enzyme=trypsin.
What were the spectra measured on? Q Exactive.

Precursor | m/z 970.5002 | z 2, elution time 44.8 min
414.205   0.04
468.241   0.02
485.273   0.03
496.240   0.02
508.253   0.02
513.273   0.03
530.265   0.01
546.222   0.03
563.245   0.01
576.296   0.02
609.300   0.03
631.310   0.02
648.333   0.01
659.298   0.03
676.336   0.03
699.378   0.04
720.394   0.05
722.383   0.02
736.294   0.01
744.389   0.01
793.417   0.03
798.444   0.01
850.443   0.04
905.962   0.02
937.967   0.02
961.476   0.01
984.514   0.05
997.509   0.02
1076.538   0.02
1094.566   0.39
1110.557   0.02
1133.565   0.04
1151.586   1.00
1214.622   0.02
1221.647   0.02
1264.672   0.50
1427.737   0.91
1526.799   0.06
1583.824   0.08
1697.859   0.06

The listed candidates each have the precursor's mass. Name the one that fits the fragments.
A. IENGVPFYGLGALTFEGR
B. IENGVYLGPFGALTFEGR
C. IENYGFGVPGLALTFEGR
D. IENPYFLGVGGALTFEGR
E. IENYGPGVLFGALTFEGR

B fits best.

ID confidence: 99%
Explained peaks:
m/z 414.205: b4
m/z 485.273: a5
m/z 496.240: b5-NH3
m/z 508.253: y4
m/z 513.273: b5
m/z 576.296: y11^2
m/z 609.300: y5
m/z 648.333: a6
m/z 659.298: b6-NH3
m/z 676.336: b6
m/z 722.383: y6
m/z 793.417: y7
m/z 850.443: y8
m/z 997.509: y9
m/z 1094.566: y10
m/z 1133.565: y11-H2O
m/z 1151.586: y11
m/z 1264.672: y12
m/z 1427.737: y13
m/z 1526.799: y14
m/z 1583.824: y15
m/z 1697.859: y16